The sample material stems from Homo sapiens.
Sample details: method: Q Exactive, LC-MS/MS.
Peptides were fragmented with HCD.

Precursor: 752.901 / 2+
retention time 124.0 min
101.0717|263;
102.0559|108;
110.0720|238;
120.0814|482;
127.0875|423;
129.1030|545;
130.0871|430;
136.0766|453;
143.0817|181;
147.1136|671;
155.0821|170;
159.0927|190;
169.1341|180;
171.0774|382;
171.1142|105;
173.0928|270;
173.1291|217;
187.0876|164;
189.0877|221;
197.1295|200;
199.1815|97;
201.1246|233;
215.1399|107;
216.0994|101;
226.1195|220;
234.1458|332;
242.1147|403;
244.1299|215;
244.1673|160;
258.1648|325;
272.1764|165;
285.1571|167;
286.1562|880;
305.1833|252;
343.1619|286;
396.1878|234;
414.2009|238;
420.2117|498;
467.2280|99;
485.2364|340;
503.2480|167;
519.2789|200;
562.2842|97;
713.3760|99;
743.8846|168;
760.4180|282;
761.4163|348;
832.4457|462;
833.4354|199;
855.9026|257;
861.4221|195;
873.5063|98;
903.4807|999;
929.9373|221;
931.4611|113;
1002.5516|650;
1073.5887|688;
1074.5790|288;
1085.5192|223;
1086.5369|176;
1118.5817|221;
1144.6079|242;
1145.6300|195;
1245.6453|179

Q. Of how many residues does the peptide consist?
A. Its length is 16 residues.

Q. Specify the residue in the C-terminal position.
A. That is lysine (K).

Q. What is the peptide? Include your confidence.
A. STATAAVAAELVSADK - near certain, 99%

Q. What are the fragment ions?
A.
- 147.11: y1+ +K
- 420.21: y4+ +SAD
- 519.28: y5+ +V
- 832.45: y8+ +AEL
- 903.48: y9+ +A
- 1002.55: y10+ +V
- 1073.59: y11+ +A
- 189.09: b2+ +ST
- 503.25: b6+
- 129.10: y1-H2O+
- 130.09: y1-NH3+
- 244.13: y2-H2O+
- 171.08: b2-H2O+
- 242.11: b3-H2O+
- 343.16: b4-H2O+
- 414.20: b5-H2O+
- 485.24: b6-H2O+
- 143.08: internal AA
- 155.08: internal TA-H2O
- 171.11: internal AV
- 173.09: internal TA
- 102.06: E immonium

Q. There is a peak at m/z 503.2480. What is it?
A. It is b6+ at m/z 503.2480: the first 6 residues (STATAA), charge 1+.

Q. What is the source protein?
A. Nuclear autoantigenic sperm protein (NASP, P49321), residues 5 to 20.

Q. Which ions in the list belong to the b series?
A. b2 and b6.